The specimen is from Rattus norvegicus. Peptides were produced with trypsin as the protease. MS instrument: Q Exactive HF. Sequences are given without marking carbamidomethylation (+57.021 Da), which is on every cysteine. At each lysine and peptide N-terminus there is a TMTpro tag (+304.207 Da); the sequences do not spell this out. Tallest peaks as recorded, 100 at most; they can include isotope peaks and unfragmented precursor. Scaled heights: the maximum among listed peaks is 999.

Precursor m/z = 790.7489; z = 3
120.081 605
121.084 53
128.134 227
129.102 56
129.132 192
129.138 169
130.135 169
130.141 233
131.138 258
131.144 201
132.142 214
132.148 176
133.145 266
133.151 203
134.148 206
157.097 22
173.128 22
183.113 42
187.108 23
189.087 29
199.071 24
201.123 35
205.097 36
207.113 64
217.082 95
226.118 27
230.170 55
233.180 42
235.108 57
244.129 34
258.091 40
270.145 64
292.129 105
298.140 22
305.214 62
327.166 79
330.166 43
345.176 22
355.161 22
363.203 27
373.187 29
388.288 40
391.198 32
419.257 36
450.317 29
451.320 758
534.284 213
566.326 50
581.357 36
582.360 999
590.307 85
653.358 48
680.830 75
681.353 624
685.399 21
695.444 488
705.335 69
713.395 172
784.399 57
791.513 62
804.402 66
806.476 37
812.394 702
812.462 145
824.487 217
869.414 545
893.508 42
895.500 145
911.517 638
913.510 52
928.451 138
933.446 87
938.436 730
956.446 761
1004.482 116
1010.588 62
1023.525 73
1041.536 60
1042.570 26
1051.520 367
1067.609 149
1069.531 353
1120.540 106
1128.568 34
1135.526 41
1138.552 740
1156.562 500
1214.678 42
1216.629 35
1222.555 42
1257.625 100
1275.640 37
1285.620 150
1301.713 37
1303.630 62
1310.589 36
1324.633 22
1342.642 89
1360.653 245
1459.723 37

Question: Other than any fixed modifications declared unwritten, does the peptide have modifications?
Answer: No, nothing to report.

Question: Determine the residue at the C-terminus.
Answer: Lysine (K)

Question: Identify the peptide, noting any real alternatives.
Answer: NDFMGSLSFGVSELMK
Estimated confidence: confident, 99%

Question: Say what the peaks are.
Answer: y1 451.32; y2 582.36; y3 695.44; y4 824.49; y5 911.52; y6 1010.59; y7 1067.61; y8 1214.68; y9 1301.71; b1 419.26; b2 534.28; b3 681.35; b4 812.39; b5 869.41; b6 956.45; b7 1069.53; b8 1156.56; b9 1303.63; b10 1360.65; b11 1459.72; y4-18 806.48; y5-18 893.51; b6-18 938.44; b7-18 1051.52; b8-18 1138.55; b9-18 1285.62; b10-18 1342.64; a3 653.36; a4 784.40; a6 928.45; a7 1041.54; a8 1128.57; a9 1275.64; int GV-28 129.10; int GV 157.10; int SL-28 173.13; int SL-18 183.11; int VS 187.11; int SE-28 189.09; int SE-18 199.07; int SL 201.12; int FG 205.10; int SF-28 207.11; int SE 217.08; int GVS-18 226.12; int SF 235.11; int GVS 244.13; int SFG 292.13; int SEL 330.17; int GSLS 345.18; int SFGV 391.20; immonium F 120.08; cleaved tag 305.21; reporter ion 128.13; reporter ion 129.13; reporter ion 129.14; reporter ion 130.14; reporter ion 130.14; reporter ion 131.14; reporter ion 131.14; reporter ion 132.14; reporter ion 132.15; reporter ion 133.15; reporter ion 133.15; reporter ion 134.15; immonium F iso1 121.08